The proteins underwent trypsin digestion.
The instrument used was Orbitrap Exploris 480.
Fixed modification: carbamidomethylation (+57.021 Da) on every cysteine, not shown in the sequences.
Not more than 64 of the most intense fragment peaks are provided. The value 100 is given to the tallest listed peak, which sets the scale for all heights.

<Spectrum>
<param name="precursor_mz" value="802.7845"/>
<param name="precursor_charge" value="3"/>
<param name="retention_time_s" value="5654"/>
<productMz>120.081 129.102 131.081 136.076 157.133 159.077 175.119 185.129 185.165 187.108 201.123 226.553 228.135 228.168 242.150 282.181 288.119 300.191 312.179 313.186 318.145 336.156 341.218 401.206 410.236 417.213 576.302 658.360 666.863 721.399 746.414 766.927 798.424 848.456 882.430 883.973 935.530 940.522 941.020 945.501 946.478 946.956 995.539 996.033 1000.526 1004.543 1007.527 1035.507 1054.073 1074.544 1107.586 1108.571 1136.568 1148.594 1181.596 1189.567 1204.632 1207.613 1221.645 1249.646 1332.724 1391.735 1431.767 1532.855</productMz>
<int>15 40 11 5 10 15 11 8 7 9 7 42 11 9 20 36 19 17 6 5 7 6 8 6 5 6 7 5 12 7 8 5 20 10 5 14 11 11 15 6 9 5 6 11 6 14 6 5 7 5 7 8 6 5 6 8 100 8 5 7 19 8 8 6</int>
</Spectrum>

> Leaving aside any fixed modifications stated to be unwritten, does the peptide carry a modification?
No, there is none to report.

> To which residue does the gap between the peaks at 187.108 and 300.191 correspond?
The spacing comes out at 113.083. That corresponds to leucine or isoleucine (L/I), residue mass 113.084.

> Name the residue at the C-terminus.
Residue: arginine (R).

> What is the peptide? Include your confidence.
VSLVQLAYTVKPGDTLAQIAYR (very high)

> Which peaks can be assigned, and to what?
136.076 Imm-Y
157.133 LA-CO internal
175.119 y1
185.129 LA internal
187.108 b2
201.123 SL internal
228.135 VQ internal
242.150 QL internal
282.181 b3-H2O
300.191 b3
313.186 QLA internal
318.145 AYT-H2O internal
336.156 AYT internal
341.218 LVQ internal
658.360 y12-NH3^2
666.863 y12^2
721.399 y6
766.927 y14^2
848.456 y15^2
883.973 y16^2
935.530 y8
940.522 y17^2
941.020 y17^2 iso1
995.539 y18-H2O^2
996.033 y18-NH3^2
1004.543 y18^2
1054.073 y19^2
1107.586 y10
1204.632 y11
1332.724 y12
1532.855 y14
Likely interfering peptide: SAELLESIMNKDEFPFLEHR [z=3] - b2 159.077, b3 288.119, y2 312.179, b4 401.206, y6 798.424, y9 1189.567